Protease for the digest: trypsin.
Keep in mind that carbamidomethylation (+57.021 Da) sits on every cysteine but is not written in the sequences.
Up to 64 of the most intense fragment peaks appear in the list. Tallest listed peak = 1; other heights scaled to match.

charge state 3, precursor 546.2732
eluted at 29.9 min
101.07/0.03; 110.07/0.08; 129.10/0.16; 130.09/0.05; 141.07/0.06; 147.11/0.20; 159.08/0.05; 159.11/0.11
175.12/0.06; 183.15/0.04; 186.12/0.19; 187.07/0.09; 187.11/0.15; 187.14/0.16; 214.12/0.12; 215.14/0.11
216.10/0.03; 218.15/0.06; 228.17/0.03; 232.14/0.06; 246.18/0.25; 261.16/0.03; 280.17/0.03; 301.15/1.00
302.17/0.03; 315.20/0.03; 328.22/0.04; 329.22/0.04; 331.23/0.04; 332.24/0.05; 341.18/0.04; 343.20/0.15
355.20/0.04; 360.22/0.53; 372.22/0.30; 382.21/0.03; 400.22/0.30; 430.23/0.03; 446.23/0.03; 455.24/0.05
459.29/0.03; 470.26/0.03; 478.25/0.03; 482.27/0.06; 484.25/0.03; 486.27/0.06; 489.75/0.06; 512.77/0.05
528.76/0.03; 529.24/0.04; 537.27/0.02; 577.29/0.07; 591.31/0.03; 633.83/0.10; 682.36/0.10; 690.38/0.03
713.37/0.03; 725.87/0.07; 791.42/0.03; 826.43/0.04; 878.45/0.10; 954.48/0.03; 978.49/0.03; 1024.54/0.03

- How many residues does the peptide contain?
  Length: 16 residues.

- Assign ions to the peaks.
  147.11 y1 | 186.12 y2-18 | 129.10 y1-18 | 187.11 y2-17 | 682.36 y13^2 | 633.83 y12^2 | 187.07 b2 | 110.07 Imm-H | 577.29 y11^2 | 725.87 y14^2 | 486.27 y5 | 455.24 y13^3 | 130.09 y1-17 | 159.08 a2 | 512.77 y10^2 | 261.16 y3 | 484.25 y14^3 | 101.07 Imm-Q | 1024.54 y10

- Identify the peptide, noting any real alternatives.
  #1 ADSPLESGTRHPQGGK (99%)